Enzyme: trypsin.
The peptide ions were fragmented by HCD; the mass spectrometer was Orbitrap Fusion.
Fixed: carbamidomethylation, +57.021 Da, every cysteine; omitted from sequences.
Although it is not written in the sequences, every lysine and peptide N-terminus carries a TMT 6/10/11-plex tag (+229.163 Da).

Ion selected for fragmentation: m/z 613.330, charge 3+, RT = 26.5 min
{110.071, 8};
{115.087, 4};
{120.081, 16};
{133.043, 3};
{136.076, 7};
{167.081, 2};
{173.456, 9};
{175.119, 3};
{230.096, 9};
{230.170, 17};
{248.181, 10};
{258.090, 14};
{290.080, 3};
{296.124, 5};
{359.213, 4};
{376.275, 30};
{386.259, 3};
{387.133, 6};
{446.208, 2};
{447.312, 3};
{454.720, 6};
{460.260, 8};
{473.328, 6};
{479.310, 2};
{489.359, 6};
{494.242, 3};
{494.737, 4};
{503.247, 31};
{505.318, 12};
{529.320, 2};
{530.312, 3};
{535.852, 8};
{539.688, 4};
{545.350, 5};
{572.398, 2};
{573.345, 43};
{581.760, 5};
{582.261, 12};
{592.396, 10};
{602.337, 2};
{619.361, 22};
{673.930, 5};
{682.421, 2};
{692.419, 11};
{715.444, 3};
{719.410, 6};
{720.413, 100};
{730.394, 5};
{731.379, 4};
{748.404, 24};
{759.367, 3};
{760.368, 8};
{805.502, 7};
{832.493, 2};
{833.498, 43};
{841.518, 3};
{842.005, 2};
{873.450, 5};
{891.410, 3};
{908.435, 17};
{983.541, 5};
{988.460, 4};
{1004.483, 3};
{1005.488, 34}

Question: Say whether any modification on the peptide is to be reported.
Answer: No, none to report.

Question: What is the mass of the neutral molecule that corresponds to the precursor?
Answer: Computed: 1836.968 Da. Method: (m/z − 1.00728) × 3.

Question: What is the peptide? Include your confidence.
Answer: ETLFIPCENEK
P(correct): 0.99

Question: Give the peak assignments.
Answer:
120.081: immonium F
133.043: immonium C(cam)
230.096: int(PC-CO)
230.170: tag ion
258.090: int(PC)
290.080: int(CE)
359.213: b1
376.275: y1
387.133: int(PCE)
446.208: y5-NH3++
454.720: y5++
460.260: b2
494.242: y6-H2O++
494.737: y6-NH3++
503.247: y6++
505.318: y2
545.350: a3
573.345: b3
602.337: y3-NH3
619.361: y3
692.419: a4
720.413: b4
730.394: y4-H2O
731.379: y4-NH3
748.404: y4
805.502: a5
833.498: b5
891.410: y5-NH3
908.435: y5
988.460: y6-NH3
1005.488: y6

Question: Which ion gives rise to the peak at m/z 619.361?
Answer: m/z 619.361 = y3; the last 3 residues (NEK), charge 1+.

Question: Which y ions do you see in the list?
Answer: y1, y2, y3, y4, y5 and y6.

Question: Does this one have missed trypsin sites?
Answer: No missed cleavages.